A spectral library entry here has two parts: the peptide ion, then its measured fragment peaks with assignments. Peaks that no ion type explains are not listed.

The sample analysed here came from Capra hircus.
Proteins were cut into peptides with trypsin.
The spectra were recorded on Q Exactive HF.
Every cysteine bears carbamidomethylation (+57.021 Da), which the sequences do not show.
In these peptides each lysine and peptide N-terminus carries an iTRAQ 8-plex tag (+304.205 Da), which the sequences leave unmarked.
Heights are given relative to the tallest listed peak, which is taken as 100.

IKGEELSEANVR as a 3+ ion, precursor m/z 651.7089
175.119 100 y1
418.293 84 b1
459.268 64 y4
583.354 40 b5^2
675.343 53 y6
788.425 47 y7
917.464 36 y8
1103.531 97 y10
Match confidence: confident, 99%

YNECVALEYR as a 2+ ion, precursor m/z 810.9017
133.043 12 C(cam) immonium
136.076 34 Y immonium
158.093 23 y1-NH3
175.119 68 y1
321.156 25 y2-NH3
331.143 11 int CVA
338.182 100 y2
404.121 10 int NEC
440.283 14 a1
468.272 30 b1
580.309 13 y4
582.312 19 b2
651.346 30 y5
711.357 17 b3
750.414 17 y6
871.386 27 b4
910.445 33 y7
970.458 19 b5
1039.486 21 y8
1041.497 23 b6
1136.505 12 y9-NH3
1153.530 55 y9
Match confidence: confident, 99%

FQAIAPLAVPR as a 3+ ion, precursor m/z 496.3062
101.071 57 Q immonium
175.119 39 y1
255.146 44 y2-NH3
272.172 26 y2
282.182 56 int IAP
305.210 25 tag ion
442.278 63 y4
452.279 76 b1
552.339 25 a2
555.359 39 y5
580.333 100 b2
623.371 33 a3
651.374 83 b3
652.405 67 y6
723.451 28 y7
Match confidence: confident, 99%

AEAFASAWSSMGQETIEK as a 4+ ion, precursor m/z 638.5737
101.071 16 Q immonium
102.055 39 E immonium
104.053 35 M immonium
159.091 100 W immonium
305.208 27 tag ion
317.126 13 int MGQ
376.248 24 b1
451.311 69 y1
505.288 47 b2
562.347 27 y2-H2O
576.325 97 b3
580.354 45 y2
693.443 18 y3
723.398 59 b4
794.446 39 b5
863.454 29 b6-H2O
934.484 25 b7-H2O
952.489 17 b7
Match confidence: confident, 99%

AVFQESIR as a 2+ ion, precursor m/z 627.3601
101.071 18 Q immonium
112.087 11 R-NH3 immonium
158.093 21 y1-NH3
175.119 91 y1
258.109 13 int QE
271.177 11 y2-NH3
276.135 32 int FQ
375.239 36 y3
376.245 100 b1
405.176 16 int FQE
447.318 13 a2
475.313 53 b2
504.279 14 y4
622.384 20 b3
632.335 19 y5
750.445 11 b4
779.403 48 y6
878.474 55 y7
Match confidence: confident, 99%